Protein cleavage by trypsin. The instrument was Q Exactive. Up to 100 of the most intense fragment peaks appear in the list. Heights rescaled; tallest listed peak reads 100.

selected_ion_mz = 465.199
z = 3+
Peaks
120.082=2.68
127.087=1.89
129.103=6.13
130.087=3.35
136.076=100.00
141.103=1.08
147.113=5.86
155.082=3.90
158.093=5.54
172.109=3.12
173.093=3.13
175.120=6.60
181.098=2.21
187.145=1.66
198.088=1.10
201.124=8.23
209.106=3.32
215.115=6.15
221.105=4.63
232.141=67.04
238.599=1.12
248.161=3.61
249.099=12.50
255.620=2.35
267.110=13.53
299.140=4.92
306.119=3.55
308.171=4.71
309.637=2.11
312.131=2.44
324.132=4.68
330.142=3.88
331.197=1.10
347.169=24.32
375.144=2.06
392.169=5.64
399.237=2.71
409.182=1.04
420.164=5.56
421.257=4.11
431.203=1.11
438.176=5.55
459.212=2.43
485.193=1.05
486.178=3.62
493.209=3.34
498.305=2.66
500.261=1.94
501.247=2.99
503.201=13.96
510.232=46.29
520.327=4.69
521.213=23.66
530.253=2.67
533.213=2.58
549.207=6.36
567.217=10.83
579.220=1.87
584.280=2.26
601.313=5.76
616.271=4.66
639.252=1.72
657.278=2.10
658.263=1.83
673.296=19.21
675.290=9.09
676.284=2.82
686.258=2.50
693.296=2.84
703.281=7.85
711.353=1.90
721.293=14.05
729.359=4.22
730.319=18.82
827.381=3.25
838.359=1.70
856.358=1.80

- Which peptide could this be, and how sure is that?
  EHGNT[Formyl]PGYYDGR (confidence 90%)

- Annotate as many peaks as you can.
  127.087 [PG-CO internal], 136.076 [Imm-Y], 155.082 [PG internal], 158.093 [y1-NH3], 175.120 [y1], 215.115 [y2-NH3], 232.141 [y2], 249.099 [b2-H2O], 255.620 [y4++], 267.110 [b2], 306.119 [b3-H2O], 324.132 [b3], 330.142 [y3-NH3], 347.169 [y3], 420.164 [b4-H2O], 438.176 [b4], 493.209 [y4-NH3], 510.232 [y4], 549.207 [b5-H2O], 567.217 [b5], 673.296 [y5], 693.296 [a7], 703.281 [b7-H2O], 721.293 [b7], 730.319 [y6]

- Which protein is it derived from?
  Ribulose bisphosphate carboxylase small subunit 2B, chloroplastic (RBCS-2B, P10797), residues 109 to 120 (other genes whose proteins hold it: 4).

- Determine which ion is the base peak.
  m/z 136.076 is Imm-Y: the immonium ion of tyrosine.

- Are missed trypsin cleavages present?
  None were missed.